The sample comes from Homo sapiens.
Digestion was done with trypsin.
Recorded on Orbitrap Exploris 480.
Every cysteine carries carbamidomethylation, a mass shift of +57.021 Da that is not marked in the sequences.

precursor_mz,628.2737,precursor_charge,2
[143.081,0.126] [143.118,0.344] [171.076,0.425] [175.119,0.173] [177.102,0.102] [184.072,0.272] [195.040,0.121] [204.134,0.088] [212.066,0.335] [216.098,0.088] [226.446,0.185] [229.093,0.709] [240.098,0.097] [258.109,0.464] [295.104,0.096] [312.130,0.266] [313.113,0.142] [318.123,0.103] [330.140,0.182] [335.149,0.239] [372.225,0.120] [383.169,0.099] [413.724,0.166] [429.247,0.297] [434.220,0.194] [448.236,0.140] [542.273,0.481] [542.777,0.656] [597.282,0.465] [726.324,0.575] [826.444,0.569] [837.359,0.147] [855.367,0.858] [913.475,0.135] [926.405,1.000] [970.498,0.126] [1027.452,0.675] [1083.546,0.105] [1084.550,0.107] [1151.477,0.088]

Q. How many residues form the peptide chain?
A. 10 residues.

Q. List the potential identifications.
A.
* NNTAEEYVCR [99%]

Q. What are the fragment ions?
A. 175.12 [y1+] | 335.15 [y2+] | 434.22 [y3+] | 597.28 [y4+] | 726.32 [y5+] | 855.37 [y6+] | 926.41 [y7+] | 1027.45 [y8+] | 229.09 [b2+] | 330.14 [b3+] | 318.12 [y2-NH3+] | 837.36 [y6-H2O+] | 212.07 [b2-NH3+] | 312.13 [b3-H2O+] | 313.11 [b3-NH3+] | 383.17 [b4-H2O+] | 216.10 [int. NT]

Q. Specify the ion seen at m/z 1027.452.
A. mz=1027.452; ion=y8+; description=the last 8 residues (TAEEYVCR), charge 1+

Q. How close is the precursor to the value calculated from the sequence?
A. The m/z should be 628.2722 in theory, so the error is +2.3 ppm.